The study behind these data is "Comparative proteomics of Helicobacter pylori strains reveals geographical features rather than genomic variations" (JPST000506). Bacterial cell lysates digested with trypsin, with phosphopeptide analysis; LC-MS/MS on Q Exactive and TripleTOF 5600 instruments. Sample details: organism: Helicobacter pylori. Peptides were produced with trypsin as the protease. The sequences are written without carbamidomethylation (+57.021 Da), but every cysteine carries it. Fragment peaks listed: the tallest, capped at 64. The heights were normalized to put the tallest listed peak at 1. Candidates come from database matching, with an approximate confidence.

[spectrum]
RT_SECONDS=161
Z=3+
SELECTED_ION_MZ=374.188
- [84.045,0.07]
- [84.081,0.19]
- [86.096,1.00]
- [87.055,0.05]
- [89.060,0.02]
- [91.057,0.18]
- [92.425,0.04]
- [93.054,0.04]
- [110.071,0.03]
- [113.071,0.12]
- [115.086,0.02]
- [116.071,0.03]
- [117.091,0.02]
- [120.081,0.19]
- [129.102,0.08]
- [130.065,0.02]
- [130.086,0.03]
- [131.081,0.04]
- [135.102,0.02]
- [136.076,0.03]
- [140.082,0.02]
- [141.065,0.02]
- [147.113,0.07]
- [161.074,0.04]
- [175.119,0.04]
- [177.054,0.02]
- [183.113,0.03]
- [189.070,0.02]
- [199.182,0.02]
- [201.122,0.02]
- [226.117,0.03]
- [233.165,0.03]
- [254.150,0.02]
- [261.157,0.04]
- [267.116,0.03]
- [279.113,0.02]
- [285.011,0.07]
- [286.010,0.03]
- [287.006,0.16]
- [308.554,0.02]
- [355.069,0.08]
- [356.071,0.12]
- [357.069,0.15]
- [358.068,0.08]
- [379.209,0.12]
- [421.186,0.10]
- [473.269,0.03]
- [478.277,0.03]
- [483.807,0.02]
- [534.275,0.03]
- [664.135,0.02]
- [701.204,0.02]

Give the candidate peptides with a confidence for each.
GMEVGLICNK, confident, 98%

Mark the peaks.
Imm-L/I = 86.10, Imm-K-17 = 84.08, y3 = 421.19, y1-18 = 129.10, Imm-E-18 = 84.05, y1 = 147.11, Imm-N = 87.06, y2^2 = 131.08, a2 = 161.07, y2 = 261.16, y1-17 = 130.09, y4 = 534.28, b2 = 189.07

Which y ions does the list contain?
y1, y2, y3 and y4.